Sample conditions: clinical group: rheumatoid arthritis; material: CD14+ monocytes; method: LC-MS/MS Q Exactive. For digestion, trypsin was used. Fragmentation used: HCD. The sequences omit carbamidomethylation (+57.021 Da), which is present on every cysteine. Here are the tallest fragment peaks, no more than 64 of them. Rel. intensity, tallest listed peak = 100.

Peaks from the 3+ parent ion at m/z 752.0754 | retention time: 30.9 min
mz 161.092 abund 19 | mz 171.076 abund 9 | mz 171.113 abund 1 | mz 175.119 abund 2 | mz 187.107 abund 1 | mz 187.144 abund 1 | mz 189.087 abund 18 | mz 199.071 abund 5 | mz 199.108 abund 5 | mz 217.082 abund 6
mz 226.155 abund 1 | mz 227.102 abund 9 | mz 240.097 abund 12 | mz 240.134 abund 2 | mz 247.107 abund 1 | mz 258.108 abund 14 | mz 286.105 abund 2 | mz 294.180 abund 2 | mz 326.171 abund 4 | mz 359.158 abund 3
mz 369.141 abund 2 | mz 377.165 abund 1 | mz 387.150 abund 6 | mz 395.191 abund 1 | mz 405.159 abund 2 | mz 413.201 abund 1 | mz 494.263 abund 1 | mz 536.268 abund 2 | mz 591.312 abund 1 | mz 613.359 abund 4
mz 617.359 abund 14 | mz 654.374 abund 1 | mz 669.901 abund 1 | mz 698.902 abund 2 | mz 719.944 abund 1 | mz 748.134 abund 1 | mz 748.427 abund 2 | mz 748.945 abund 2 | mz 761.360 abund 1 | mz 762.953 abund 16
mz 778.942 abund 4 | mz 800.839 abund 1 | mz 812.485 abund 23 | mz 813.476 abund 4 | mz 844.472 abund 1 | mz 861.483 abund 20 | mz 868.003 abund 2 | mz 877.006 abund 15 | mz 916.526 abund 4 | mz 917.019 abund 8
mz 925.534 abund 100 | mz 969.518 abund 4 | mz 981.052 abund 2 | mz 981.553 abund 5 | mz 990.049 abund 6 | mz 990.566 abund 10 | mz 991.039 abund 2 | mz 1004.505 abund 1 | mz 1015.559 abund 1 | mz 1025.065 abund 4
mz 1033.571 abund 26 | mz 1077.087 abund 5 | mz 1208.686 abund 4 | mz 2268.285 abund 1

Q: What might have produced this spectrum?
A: TSSEPEVSVLPKRPRPAEFK
Probability: 99%
Other candidates: none in contention

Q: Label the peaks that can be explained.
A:
925.534  y16 2+
1033.571  y18 2+
812.485  y14 2+
161.092  a2
189.087  b2
762.953  y13 2+
877.006  y15 2+
258.108  b3-H2O
171.076  b2-H2O
227.102  int EP
917.019  y16-NH3 2+
990.049  y17 2+
387.150  b4-H2O
217.082  int SE
1077.087  y19 2+
199.071  int SE-H2O
199.108  int EP-CO
1208.686  y10-NH3
613.359  y10 2+
916.526  y16-H2O 2+
1025.065  y18-NH3 2+
326.171  int PEV
405.159  b4
981.052  y17-H2O 2+
868.003  y15-H2O 2+
294.180  y2
844.472  y7
591.312  y5
494.263  y4
669.901  y11 2+
377.165  a4
226.155  int PK
187.107  int VS
413.201  int PEVS

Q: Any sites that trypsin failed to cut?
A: 1 left uncut: after K12.